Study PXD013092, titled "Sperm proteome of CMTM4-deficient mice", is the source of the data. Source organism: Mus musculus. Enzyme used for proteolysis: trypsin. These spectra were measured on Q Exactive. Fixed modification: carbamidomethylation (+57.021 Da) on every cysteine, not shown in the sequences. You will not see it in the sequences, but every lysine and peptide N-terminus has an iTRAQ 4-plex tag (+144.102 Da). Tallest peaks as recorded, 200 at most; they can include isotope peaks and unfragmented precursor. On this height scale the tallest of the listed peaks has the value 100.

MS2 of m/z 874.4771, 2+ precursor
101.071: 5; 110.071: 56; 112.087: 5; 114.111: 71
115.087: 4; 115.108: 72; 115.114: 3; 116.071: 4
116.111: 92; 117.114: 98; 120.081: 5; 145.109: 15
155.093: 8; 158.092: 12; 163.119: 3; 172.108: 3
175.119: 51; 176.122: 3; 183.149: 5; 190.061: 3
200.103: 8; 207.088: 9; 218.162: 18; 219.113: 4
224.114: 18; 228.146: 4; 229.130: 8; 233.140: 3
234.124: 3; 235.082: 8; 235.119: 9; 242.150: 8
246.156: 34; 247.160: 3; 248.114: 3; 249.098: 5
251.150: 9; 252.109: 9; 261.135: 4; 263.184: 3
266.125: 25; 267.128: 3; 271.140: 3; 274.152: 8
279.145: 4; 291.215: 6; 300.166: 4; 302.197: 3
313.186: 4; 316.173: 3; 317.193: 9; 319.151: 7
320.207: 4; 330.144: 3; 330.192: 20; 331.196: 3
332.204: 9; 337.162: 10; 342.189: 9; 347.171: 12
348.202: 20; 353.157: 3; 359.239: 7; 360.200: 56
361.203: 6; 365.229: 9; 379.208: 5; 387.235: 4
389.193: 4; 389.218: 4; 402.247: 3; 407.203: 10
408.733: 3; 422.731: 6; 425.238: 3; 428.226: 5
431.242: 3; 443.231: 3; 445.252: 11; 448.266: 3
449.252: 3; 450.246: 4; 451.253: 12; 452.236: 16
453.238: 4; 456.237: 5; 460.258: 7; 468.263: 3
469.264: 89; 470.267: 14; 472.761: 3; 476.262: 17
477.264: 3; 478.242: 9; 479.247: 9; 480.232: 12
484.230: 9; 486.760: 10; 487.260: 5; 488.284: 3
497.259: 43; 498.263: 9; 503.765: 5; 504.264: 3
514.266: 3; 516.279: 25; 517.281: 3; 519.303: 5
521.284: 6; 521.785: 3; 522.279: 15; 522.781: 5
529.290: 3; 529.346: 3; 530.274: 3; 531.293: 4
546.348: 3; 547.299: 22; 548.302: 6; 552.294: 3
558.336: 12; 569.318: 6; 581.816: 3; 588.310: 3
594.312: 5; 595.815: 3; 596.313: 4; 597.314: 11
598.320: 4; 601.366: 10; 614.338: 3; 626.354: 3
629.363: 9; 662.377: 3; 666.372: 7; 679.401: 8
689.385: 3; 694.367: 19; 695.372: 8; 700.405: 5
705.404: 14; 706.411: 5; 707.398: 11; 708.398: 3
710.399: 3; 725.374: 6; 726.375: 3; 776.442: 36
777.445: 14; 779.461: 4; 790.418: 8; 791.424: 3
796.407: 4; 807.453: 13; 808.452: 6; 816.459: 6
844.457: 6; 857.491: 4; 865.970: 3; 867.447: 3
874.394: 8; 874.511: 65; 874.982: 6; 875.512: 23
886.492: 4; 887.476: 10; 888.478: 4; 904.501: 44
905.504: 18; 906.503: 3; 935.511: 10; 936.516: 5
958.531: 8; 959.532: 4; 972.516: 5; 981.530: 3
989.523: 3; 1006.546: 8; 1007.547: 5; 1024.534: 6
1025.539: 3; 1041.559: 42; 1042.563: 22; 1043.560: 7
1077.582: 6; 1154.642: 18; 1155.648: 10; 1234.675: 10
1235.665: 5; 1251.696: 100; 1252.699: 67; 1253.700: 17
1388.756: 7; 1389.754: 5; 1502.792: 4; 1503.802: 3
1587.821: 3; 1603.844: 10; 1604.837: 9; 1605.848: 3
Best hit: TNHPLHQAFLQAAR (confident)
PTMs: only the fixed ones
Formula: C75[13C]3H122N25[15N]O20
Cleavages seen: 13 of 13
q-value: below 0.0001
Order taken from the database: none
Fragment annotation:
y11: 1251.696
reporter: 117.114
reporter: 116.111
a3: 469.264
reporter: 115.108
reporter: 114.111
y11 M+1: 1252.699
immonium H: 110.071
b2: 360.200
y1: 175.119
y8: 904.501
b3: 497.259
y9: 1041.559
y7: 776.442
b1: 246.156
int. HQ: 266.125
int. PLHQA: 547.299
y9 M+1: 1042.563
int. HPL: 348.202
int. PLHQAF: 694.367
y8 M+1: 905.504
a1: 218.162
int. NH-28: 224.114
y10: 1154.642
int. PLHQ: 476.262
y11 M+2: 1253.700
intact tag: 145.109
b8^2+: 522.279
y6: 705.404
y7 M+1: 777.445
a3 M+1: 470.267
y1-17: 158.092
y5: 558.336
b3-17: 480.232
int. QAF: 347.171
y4: 445.252
b5: 707.398
b7^2+: 486.760
y8-17: 887.476
int. HQA: 337.162
y11-17: 1234.675
y10 M+1: 1155.648
int. HP: 235.119
int. HQAF: 484.230
a2: 332.204
int. LH: 251.150
b3-18: 479.247
b7-17^2+: 478.242
y3: 317.193
int. NH: 252.109
b3 M+1: 498.263
b2-18: 342.189
y2-17: 229.130
int. QA: 200.103
int. PLHQAF M+1: 695.372
int. LQ: 242.150
a5: 679.401
y12: 1388.756
int. QAFL: 460.258
y9 M+2: 1043.560
b6: 844.457
y9^2+: 521.284
int. PLHQA M+1: 548.302
b2 M+1: 361.203
y9-17: 1024.534
y10-17^2+: 569.318
a6: 816.459
immonium F: 120.081
int. LHQ: 379.208
b4: 594.312
y12 M+1: 1389.754
b8^2+ M+1: 522.781
b7^2+ M+1: 487.260
y4-17: 428.226
immonium Q: 101.071
y6 M+1: 706.411
immonium R-17: 112.087
b7: 972.516
int. LHQA: 450.246
int. FLQ: 389.218
y3-17: 300.166
int. LQA: 313.186
b9^2+ M+1: 596.313
int. AF: 219.113
y8-17 M+1: 888.478
y2-18: 228.146
b12: 1502.792
b5-18: 689.385
int. QA-28: 172.108
reporter: 115.114
b9^2+: 595.815
b5 M+1: 708.398
y9^2+ M+1: 521.785
int. HQ M+1: 267.128
y9-17 M+1: 1025.539
y1 M+1: 176.122
int. QAA: 271.140
parent-17^2+: 865.970
y8 M+2: 906.503
b12 M+1: 1503.802
int. PLHQ M+1: 477.264
b1 M+1: 247.160
y11^2+: 626.354